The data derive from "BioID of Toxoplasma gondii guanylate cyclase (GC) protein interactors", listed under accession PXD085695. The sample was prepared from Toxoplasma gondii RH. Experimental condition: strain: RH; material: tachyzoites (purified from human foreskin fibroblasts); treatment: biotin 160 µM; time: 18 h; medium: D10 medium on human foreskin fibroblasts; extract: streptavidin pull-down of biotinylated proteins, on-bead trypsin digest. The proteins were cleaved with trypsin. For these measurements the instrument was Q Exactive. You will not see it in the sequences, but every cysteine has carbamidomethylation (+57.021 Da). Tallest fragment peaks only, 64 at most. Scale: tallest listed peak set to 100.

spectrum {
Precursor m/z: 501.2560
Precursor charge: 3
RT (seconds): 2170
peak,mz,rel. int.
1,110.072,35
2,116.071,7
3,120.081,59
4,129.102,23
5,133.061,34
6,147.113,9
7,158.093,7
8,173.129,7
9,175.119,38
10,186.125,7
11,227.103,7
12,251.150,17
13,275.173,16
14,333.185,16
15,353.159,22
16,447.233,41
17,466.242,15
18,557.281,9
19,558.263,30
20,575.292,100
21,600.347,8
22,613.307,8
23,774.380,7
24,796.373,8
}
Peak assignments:
m/z 110.072: imm(H)
m/z 120.081: imm(F)
m/z 158.093: y1-NH3+
m/z 175.119: y1+
m/z 251.150: internal HL
m/z 333.185: y3+
m/z 353.159: b3+
m/z 447.233: y4+
m/z 466.242: b4+
m/z 557.281: y5-H2O+
m/z 558.263: y5-NH3+
m/z 575.292: y5+
m/z 613.307: b5+
m/z 796.373: b7-H2O+
Assignment: SQHLFNSIQNSAR, probability 99%
PTMs: none
Calculated monoisotopic mass: 1500.7433 Da
Precursor error: +1.9 ppm
Share of listed intensity explained: 77%
Bond coverage: 7 of 12
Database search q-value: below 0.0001
Neutral mass: 1500.746 Da